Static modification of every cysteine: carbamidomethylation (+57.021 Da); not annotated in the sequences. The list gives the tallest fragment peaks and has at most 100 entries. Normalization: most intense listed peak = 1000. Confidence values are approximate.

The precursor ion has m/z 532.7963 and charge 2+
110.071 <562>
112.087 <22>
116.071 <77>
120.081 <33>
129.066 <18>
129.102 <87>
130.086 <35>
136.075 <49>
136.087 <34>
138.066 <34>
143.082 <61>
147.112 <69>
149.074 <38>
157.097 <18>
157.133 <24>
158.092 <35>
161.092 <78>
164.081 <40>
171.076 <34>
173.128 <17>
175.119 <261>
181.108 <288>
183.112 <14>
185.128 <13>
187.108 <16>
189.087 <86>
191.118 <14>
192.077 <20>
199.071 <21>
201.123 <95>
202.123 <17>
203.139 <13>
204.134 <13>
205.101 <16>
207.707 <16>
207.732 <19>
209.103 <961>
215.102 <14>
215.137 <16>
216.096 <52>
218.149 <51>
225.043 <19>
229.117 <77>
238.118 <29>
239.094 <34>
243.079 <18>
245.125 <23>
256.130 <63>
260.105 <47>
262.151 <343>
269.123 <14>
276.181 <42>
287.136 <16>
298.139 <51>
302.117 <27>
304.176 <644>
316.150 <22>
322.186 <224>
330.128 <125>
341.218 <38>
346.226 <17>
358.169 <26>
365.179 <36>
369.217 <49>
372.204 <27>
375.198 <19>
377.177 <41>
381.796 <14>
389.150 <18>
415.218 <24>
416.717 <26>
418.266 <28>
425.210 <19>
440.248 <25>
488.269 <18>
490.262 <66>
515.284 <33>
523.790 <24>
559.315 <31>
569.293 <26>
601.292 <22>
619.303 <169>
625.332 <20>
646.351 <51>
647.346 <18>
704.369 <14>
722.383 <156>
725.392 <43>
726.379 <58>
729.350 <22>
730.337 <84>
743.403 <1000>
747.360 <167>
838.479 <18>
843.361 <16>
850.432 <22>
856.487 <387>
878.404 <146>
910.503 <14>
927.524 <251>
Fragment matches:
175.119,y1 +R
375.198,y3 +AE
559.315,y5 +AI
646.351,y6 +S
743.403,y7 +P
372.204,y7++
856.487,y8 +I
927.524,y9 +A
209.103,b2 +HA
322.186,b3 +I
158.092,y1-NH3
287.136,y2-NH3
358.169,y3-NH3
725.392,y7-H2O
726.379,y7-NH3
838.479,y8-H2O
910.503,y9-NH3
304.176,b3-H2O
181.108,a2
523.790,prec-H2O++
157.133,int AI-CO
185.128,int AI
238.118,int PSA-H2O
256.130,int PSA
440.248,int PSAIA
569.293,int PSAIAE
110.071,imm(H)
112.087,imm(R-NH3)
Rank 1: HAIPSAIAER
Est. probability: 99%
Runners-up: none found
Chemical formula: C46H77N15O14
Error: +0.6 ppm
Share of listed intensity explained: 61%
Backbone bonds with an ion: 7 of 9
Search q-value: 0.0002
Observed mass: 1063.578 Da
Order taken from the database: A6-I7, A8-E9

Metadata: Proteins were cut into peptides with trypsin. Instrument and fragmentation method: Q Exactive, HCD.